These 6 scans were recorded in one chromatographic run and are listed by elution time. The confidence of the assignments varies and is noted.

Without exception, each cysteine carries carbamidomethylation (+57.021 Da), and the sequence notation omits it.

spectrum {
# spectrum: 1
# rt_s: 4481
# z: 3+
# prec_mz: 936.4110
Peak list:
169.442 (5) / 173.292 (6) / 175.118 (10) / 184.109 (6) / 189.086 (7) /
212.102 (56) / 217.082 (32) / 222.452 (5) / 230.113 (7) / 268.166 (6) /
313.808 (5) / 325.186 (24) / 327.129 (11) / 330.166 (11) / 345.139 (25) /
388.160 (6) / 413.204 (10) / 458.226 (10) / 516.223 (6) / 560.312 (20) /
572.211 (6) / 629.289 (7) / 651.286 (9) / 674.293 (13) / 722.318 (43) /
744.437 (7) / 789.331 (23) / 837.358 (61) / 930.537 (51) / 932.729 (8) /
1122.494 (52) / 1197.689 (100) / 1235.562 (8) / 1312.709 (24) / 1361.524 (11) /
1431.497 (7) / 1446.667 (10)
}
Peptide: YSHAGICPNDMNPNLWVDAQSTCR at M+1 (0.90)
Mods: only the fixed ones | Backbone bonds with an ion: 10 of 23 | Species: Homo sapiens
Assigned peaks: 837.358 y7, 1122.494 y9, 722.318 y6, 325.186 int PNL, 789.331 b7, 327.129 int PND, 175.118 y1, 1446.667 y12, 651.286 y5, 1235.562 y10, 572.211 int PNDMN, 516.223 b5, 388.160 b3

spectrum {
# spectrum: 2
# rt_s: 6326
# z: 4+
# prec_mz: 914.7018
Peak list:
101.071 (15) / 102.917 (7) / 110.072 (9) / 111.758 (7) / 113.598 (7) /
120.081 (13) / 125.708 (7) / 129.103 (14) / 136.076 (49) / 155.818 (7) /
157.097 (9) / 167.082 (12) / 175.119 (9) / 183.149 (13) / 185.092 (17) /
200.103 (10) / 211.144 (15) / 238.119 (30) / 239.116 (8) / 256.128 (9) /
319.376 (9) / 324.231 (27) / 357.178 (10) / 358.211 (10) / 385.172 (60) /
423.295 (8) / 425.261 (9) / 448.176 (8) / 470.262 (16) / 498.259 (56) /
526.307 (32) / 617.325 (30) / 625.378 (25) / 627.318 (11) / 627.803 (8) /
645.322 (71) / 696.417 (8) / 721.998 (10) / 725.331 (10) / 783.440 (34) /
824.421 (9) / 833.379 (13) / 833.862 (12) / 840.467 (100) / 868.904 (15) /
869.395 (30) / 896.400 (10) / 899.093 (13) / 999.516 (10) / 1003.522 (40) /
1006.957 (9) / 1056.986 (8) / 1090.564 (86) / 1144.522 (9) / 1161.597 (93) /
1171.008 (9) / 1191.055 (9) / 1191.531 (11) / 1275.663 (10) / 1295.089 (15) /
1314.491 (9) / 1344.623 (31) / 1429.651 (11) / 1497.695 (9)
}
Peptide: PSAELFPIIVSQDCGHEETAQAIASYGSAVTHIR at M+1 (0.75); or PSAELFPIIVSQ[Deamidated]DCGHEETAQAIASYGSAVTHIR (0.10); or PSAELFPIIVSQDCGHEETAQ[Deamidated]AIASYGSAVTHIR (0.05)
Species: Homo sapiens
Assigned peaks, taking the likeliest candidate: 840.467 y8, 1161.597 y11, 1090.564 y10, 645.322 b6, 385.172 b4, 498.259 b5, 136.076 immonium Y, 1003.522 y9, 783.440 y7, 526.307 y4, 617.325 a6, 238.119 b3-H2O, 625.378 y5, 185.092 b2, 470.262 a5, 211.144 int PI, 101.071 immonium Q, 120.081 immonium F, 183.149 int PI-CO, 167.082 b2-H2O, 627.318 b6-H2O, 200.103 int AQ, 357.178 a4, 358.211 int LFP, 157.097 a2, 256.128 b3, 1191.055 b22++, 425.261 y3, 175.119 y1, 110.072 immonium H, 696.417 y6, 423.295 int PIIV

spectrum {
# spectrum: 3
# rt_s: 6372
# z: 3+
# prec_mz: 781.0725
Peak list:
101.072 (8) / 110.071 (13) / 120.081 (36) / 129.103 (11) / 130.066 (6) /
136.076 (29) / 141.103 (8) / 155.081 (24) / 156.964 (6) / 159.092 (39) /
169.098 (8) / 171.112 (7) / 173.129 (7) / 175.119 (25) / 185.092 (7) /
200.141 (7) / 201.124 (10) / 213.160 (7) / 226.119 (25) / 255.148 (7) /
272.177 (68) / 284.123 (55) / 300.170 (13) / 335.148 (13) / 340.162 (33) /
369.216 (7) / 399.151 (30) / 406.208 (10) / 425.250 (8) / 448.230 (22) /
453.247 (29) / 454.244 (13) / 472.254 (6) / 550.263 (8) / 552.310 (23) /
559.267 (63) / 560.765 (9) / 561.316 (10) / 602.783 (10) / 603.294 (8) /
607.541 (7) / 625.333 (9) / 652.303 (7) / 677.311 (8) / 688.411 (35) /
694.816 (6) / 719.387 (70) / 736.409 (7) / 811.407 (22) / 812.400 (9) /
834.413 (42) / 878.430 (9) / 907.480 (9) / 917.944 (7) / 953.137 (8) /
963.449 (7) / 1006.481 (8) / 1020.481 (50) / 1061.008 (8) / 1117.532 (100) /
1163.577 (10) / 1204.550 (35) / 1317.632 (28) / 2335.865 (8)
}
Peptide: WITAPQNLVLSPGEDGTLICR at M+1 (0.90)
Mods: only the fixed ones | Backbone bonds with an ion: 14 of 20 | Species: Homo sapiens
Assigned peaks: 1117.532 y10, 719.387 y6, 272.177 a2, 559.267 y10++, 284.123 int PGE, 1020.481 y9, 834.413 y7, 159.092 immonium W, 1204.550 y11, 340.162 int PQN, 399.151 int PGED, 453.247 int PQNL, 1317.632 y12, 226.119 int PQ, 175.119 y1, 155.081 int PG, 552.310 int PQNLV, 448.230 y3, 811.407 b7, 300.170 b2, 454.244 b4-H2O, 335.148 y2, 201.124 int LS, 602.783 y11++, 561.316 y4, 907.480 b8-NH3, 101.072 immonium Q, 550.263 y10-H2O++, 169.098 int AP, 141.103 int AP-CO, 963.449 y8, 185.092 int SP, 173.129 int LS-CO, 213.160 int LV, 472.254 b4

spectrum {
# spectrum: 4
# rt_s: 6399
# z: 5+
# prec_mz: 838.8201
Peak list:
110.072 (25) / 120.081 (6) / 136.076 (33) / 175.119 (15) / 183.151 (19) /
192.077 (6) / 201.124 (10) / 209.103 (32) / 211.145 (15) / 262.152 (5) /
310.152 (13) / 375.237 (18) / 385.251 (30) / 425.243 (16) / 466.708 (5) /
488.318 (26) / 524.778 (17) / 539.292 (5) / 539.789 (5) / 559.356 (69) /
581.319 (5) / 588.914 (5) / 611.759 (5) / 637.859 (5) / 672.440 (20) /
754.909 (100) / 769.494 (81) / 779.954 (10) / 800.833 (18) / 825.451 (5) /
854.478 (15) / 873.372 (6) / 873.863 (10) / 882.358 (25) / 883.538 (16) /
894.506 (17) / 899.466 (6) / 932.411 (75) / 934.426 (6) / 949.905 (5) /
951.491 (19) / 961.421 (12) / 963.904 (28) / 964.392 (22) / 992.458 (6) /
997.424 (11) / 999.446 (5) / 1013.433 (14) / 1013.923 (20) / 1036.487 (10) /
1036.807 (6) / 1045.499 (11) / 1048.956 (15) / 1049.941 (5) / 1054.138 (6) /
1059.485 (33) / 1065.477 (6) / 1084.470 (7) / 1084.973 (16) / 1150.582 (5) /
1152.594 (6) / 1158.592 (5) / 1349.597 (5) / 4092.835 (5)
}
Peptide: AHTGEESVADHHEAEYYVAAVYEHPSILSLNPLALISR at M+1 (0.90)
Mods: none | Backbone bonds with an ion: 17 of 37 | Species: Homo sapiens
Assigned peaks: 769.494 y7, 559.356 y5, 136.076 immonium Y, 209.103 b2, 385.251 y7++, 963.904 b17++, 488.318 y4, 882.358 b16++, 110.072 immonium H, 672.440 y6, 183.151 int PL-CO, 800.833 b15++, 375.237 y3, 1084.973 b20++ M+1, 883.538 y8, 211.145 int PL, 1048.956 b19++, 175.119 y1, 1013.433 b18++, 310.152 b3, 997.424 b10, 201.124 int SI, 1084.470 b20++, 873.372 b16-H2O++, 262.152 y2

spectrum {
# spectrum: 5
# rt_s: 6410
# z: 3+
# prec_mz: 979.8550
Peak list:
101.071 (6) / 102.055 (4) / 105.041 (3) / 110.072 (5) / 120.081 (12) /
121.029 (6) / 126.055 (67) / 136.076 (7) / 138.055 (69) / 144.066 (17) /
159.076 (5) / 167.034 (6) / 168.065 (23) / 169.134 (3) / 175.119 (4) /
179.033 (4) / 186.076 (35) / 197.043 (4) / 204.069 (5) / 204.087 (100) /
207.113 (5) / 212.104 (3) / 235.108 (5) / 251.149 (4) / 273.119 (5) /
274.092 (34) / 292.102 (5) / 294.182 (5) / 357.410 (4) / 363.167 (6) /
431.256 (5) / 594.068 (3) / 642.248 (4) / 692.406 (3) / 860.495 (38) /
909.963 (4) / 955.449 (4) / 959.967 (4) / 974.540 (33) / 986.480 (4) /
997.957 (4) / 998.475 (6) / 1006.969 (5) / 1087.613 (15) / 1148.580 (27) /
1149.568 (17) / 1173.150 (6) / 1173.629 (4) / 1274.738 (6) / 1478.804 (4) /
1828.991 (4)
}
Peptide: TGNADEAVTIHPVTGSISVLNPAFLGLSR at M+1 (0.90)
Mods: none | Backbone bonds with an ion: 7 of 28 | Species: Homo sapiens
Assigned peaks: 860.495 y8, 974.540 y9, 1087.613 y10, 120.081 immonium F, 273.119 b3, 159.076 b2, 110.072 immonium H, 175.119 y1, 102.055 immonium E, 692.406 y6

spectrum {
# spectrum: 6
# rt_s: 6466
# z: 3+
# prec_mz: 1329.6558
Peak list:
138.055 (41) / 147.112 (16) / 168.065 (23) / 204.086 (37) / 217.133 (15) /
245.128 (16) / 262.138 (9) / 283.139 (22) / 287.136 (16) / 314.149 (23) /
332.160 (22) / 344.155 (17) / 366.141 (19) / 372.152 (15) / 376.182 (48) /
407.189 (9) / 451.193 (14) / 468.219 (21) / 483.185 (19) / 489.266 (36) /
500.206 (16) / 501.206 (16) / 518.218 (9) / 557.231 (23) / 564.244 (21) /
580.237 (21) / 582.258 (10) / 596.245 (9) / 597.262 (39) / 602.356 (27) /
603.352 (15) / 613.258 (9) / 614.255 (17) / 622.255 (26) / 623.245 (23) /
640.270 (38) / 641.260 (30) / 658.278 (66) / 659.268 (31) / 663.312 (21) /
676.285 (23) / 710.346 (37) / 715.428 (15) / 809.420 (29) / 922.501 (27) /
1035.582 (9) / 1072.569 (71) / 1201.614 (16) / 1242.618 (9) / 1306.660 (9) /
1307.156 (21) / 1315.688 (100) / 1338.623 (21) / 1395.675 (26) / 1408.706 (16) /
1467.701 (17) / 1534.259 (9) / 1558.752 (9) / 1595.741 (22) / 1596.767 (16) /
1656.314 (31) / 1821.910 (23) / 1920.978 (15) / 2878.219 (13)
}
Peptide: SSGTGQGTPFSYSVPGQANEIVLLEAGHEPMELLINDK at M+1 (0.90)
Mods: none | Backbone bonds with an ion: 16 of 37 | Species: Homo sapiens
Assigned peaks: 1315.688 y24++, 1072.569 y9, 658.278 b8-H2O, 376.182 y3, 597.262 int PGQANE, 489.266 y4, 659.268 b8-NH3, 602.356 y5, 1395.675 y12, 314.149 int PFS-H2O, 676.285 b8, 1821.910 y16, 557.231 b7-H2O, 332.160 int PFS, 1595.741 y14, 283.139 int PGQ, 468.219 int PGQAN, 1338.623 b14-H2O, 1307.156 y24-NH3++, 344.155 int GTGQ, 501.206 b6-H2O M+1, 147.112 y1, 500.206 b6-H2O, 1408.706 y26++, 245.128 int PF, 1201.614 y10, 1920.978 y17, 372.152 b5-H2O, 217.133 int PF-CO, 715.428 y6, 1306.660 y24-H2O++, 262.138 y2, 518.218 b6

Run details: Sample from Homo sapiens. Note that fragmentation was by HCD.